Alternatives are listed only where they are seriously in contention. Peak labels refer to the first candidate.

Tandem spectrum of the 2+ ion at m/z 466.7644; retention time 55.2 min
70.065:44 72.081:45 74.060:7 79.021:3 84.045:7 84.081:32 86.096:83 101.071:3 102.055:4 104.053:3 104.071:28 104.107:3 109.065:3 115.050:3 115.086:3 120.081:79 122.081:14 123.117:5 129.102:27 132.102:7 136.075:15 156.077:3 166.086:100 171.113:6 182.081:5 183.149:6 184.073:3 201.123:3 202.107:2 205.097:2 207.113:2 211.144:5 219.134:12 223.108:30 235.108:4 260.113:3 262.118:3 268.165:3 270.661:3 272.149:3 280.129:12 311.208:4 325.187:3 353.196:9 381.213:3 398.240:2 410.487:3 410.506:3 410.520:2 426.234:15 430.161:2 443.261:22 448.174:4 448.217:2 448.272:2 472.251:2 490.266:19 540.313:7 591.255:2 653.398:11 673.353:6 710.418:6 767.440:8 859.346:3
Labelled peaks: y1 = 166.09 | immonium L/I = 86.10 | immonium F = 120.08 | immonium P = 70.07 | immonium K-NH3 = 84.08 | y2 = 223.11 | b4 = 443.26 | y5 = 490.27 | b4-NH3 = 426.23 | y3 = 280.13 | b6 = 653.40 | b8 = 767.44 | b5 = 540.31 | int PL-CO = 183.15 | int LG = 171.11 | b7 = 710.42 | int PL = 211.14 | b3-H2O = 311.21 | int GG = 115.05 | int INP = 325.19 | int PLG = 268.17 | y3-H2O = 262.12 | int SI = 201.12 | b5++ = 270.66 | y2-H2O = 205.10
Potential peptides:
1. KSINPLGGF	99%
Molecular formula: C43H69N11O12
Theoretical neutral mass: 931.5127 Da
Precursor mass error: +1.6 ppm
Matched intensity: 66%
Cleavages seen: 5 of 8
From protein: Large ribosomal subunit protein uL3 (RPL3, P39023)
Position in protein: 312-320

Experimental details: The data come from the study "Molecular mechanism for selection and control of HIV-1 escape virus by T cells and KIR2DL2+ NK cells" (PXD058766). Organisms in this study: Homo sapiens and Human immunodeficiency virus 1. Conditions of this sample: strain: CD4.221-C*12:02; material: B lymphoblastoid cells; treatment: HIV-1 NL4-3 PolV472A infection; genotype: virus Pol V472A mutant; time: 3 days post infection; extract: HLA class I peptides (W6/32 immunoprecipitation); fraction: odd fraction pool. Proteolytic digestion was not part of the sample preparation. Measurements were performed with Q Exactive HF as the instrument.